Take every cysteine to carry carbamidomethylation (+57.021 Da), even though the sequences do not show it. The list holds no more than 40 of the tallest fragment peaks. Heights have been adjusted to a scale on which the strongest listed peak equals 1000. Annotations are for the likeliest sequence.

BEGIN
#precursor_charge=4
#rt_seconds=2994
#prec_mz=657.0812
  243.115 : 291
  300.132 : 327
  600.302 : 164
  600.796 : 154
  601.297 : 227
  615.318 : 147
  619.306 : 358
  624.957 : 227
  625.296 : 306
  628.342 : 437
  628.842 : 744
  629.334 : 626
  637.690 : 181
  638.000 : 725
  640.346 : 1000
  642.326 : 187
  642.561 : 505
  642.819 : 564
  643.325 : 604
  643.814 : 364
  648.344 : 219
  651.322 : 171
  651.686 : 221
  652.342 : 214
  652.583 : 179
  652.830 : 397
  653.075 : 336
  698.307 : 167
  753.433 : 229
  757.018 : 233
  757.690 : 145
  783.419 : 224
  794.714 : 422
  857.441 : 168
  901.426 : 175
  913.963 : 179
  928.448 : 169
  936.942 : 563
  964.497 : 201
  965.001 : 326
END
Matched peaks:
m/z 640.346: y5+
m/z 753.433: y6+
m/z 783.419: y13++
m/z 913.963: y15++
m/z 964.497: y16++
m/z 643.325: y16+++
m/z 300.132: b6++
m/z 901.426: b16++
m/z 936.942: b17++
m/z 624.957: b17+++
m/z 652.583: p-H2O++++
m/z 652.830: p-NH3++++
m/z 625.296: b17+++ M+1
m/z 653.075: p-NH3++++ M+1
m/z 965.001: y16++ M+1
Candidate: GHSGYPVTNFWRLDGNAIFFQAK
Conf.: 90%
PTMs: none; Elemental formula: C123H173N33O32; Calculated mass: 2624.2924 Da; Precursor mass error: +1.2 ppm; Intensity explained: 40%; Backbone bonds with an ion: 7 of 22; Neutral mass: 2624.296 Da

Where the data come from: Sample details: run type: standard. For these spectra the fragmentation method was HCD. No biological sample was used; the peptides were synthesised.